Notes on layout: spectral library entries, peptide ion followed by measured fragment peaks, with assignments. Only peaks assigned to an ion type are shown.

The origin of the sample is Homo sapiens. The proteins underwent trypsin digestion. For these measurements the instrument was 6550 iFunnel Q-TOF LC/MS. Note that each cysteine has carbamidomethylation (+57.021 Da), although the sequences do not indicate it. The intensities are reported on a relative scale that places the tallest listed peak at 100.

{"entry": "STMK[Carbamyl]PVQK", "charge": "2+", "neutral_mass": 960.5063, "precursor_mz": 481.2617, "mz": [104.052, 147.113, 161.091, 275.168, 387.221, 471.293, 472.254, 491.230, 571.249, 642.389, 773.427, 815.406], "i": [59, 37, 73, 32, 45, 79, 86, 20, 18, 36, 100, 30], "label": ["immonium M", "y_1", "a_2", "y_2", "y_6^2", "y_4", "parent-H2O^2", "b_4", "b_5-NH3", "y_5", "y_6", "b_7"]}
Match confidence: probable